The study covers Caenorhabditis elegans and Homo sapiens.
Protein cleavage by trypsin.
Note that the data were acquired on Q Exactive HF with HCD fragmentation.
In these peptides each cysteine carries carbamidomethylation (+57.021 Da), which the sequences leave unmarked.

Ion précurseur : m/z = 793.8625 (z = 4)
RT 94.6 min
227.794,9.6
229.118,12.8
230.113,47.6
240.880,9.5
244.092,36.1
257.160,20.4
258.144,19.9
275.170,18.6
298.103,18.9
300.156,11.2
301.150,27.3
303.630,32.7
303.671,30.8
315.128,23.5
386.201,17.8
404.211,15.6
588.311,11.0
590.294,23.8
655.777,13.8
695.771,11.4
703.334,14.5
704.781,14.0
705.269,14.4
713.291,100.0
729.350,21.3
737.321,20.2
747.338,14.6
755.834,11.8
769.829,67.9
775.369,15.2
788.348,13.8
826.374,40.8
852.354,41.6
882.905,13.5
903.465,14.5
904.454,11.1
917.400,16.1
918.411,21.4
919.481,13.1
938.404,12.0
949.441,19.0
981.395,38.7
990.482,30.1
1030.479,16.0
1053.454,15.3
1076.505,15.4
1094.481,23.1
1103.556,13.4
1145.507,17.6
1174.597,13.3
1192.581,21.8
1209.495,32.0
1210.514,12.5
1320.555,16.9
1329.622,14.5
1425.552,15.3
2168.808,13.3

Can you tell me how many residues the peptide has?
It contains 26 residues.

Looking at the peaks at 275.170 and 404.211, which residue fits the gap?
Gap: 129.041 | Match: glutamate (E) | Residue mass: 129.043

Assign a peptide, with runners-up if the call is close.
KADLHDEEDEQDILLAQDLEDM[Oxidation]WEQK [99%]

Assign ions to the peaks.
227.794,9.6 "?"
229.118,12.8 "internal DL"
230.113,47.6 "?"
240.880,9.5 "?"
244.092,36.1 "internal QD"
257.160,20.4 "y2-H2O"
258.144,19.9 "y2-NH3"
275.170,18.6 "y2"
298.103,18.9 "?"
300.156,11.2 "internal ADL"
301.150,27.3 "?"
303.630,32.7 "?"
303.671,30.8 "?"
315.128,23.5 "internal AQD"
386.201,17.8 "y3-H2O"
404.211,15.6 "y3"
588.311,11.0 "?"
590.294,23.8 "y4"
655.777,13.8 "b11++"
695.771,11.4 "?"
703.334,14.5 "?"
704.781,14.0 "b12-NH3++"
705.269,14.4 "?"
713.291,100.0 "b12++"
729.350,21.3 "?"
737.321,20.2 "y5"
747.338,14.6 "?"
755.834,11.8 "?"
769.829,67.9 "b13++"
775.369,15.2 "?"
788.348,13.8 "?"
826.374,40.8 "b14++"
852.354,41.6 "y6"
882.905,13.5 "b15++"
903.465,14.5 "?"
904.454,11.1 "?"
917.400,16.1 "y7-CH4SO"
918.411,21.4 "?"
919.481,13.1 "?"
938.404,12.0 "b8"
949.441,19.0 "?"
981.395,38.7 "y7"
990.482,30.1 "?"
1030.479,16.0 "y8-CH4SO"
1053.454,15.3 "b9"
1076.505,15.4 "?"
1094.481,23.1 "y8"
1103.556,13.4 "?"
1145.507,17.6 "y9-CH4SO"
1174.597,13.3 "?"
1192.581,21.8 "?"
1209.495,32.0 "y9"
1210.514,12.5 "?"
1320.555,16.9 "y10-NH3"
1329.622,14.5 "?"
1425.552,15.3 "b12"
2168.808,13.3 "?"

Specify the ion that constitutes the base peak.
m/z 713.291 is labelled b12++, which refers to the first 12 residues (KADLHDEEDEQD), charge 2+.